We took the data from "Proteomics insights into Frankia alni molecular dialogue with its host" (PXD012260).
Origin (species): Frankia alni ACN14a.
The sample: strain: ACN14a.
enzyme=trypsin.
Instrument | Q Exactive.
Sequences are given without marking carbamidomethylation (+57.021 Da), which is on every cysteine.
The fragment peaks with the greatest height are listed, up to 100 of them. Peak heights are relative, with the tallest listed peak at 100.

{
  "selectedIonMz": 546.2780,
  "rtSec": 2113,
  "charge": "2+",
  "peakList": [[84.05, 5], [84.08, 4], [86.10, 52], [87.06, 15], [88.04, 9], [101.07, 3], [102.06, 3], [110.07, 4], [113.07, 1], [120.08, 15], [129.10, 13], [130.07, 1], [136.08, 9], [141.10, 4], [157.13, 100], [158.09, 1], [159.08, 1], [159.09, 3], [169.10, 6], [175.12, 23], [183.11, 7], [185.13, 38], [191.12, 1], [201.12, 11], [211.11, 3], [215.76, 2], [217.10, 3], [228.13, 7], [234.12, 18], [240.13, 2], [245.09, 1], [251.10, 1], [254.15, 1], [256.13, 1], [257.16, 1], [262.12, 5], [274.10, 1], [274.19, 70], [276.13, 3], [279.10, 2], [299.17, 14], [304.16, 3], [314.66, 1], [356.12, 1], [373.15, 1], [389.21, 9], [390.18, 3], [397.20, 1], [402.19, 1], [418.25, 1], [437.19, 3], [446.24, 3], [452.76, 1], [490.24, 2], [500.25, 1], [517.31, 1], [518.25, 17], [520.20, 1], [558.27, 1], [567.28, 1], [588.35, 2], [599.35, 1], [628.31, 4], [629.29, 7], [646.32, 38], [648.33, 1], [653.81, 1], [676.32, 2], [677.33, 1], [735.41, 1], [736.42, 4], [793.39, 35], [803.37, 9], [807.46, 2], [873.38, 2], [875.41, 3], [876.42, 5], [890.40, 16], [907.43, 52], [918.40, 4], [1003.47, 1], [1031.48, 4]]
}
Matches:
- ALNFQEDVR: secure, 99%
Modifications: none; Molecular formula: C47H74N14O16; Precursor mass error: +0.7 ppm; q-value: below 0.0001
Peaks accounted for: imm(E-H2O) (84.05); imm(L/I) (86.10); imm(N) (87.06); imm(D) (88.04); imm(Q) (101.07); imm(E) (102.06); imm(F) (120.08); a2 (157.13); y1-NH3 (158.09); y1 (175.12); b2 (185.13); internal LN (228.13); internal NF-CO (234.12); y2-NH3 (257.16); internal NF (262.12); y2 (274.19); internal FQ (276.13); b3 (299.17); y5-H2O²⁺ (314.66); y3 (389.21); internal NFQ (390.18); y6²⁺ (397.20); a4 (418.25); b4 (446.24); y4-H2O (500.25); y4 (518.25); internal FQED (520.20); y5-H2O (628.31); y5-NH3 (629.29); y5 (646.32); y6 (793.39); y7-NH3 (890.40); y7 (907.43)